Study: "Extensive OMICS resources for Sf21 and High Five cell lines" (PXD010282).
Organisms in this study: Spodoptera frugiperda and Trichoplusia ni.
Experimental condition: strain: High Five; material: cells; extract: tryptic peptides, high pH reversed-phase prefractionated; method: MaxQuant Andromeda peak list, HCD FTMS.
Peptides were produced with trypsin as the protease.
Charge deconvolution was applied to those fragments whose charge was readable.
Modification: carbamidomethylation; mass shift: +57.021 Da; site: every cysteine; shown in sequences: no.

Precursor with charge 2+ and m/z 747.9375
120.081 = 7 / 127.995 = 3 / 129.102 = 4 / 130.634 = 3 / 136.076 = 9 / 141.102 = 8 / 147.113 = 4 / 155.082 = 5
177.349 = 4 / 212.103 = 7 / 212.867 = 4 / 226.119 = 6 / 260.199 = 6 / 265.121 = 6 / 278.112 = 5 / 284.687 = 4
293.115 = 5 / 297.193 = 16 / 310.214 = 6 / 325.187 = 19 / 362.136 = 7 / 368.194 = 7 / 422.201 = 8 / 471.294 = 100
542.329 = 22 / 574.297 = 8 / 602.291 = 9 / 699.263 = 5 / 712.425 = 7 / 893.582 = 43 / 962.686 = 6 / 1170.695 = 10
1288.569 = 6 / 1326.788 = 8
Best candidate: APGVNYPVLIPNLK
P(correct): 0.99
Calculated monoisotopic mass: 1493.8606 Da
Intensity explained: 78%
Bond coverage: 8 of 13
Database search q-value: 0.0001
From protein: hydroxymethylglutaryl-CoA lyase (LOC113506264, A0A7E5WWM1)
Taxon: Trichoplusia ni
Precursor neutral mass: 1493.860 Da
Assigned peaks:
m/z 129.102: y1-H2O
m/z 136.076: Y immonium
m/z 141.102: a2
m/z 147.113: y1
m/z 155.082: int(PG)
m/z 212.103: int(PN)
m/z 226.119: b3
m/z 260.199: y2
m/z 278.112: int(NY)
m/z 297.193: a4
m/z 310.214: int(PVL)
m/z 325.187: b4
m/z 368.194: int(PGVN)
m/z 422.201: b5-NH3
m/z 471.294: y4
m/z 574.297: a6
m/z 602.291: b6
m/z 712.425: y13++
m/z 893.582: y8
m/z 1170.695: y10
m/z 1326.788: y12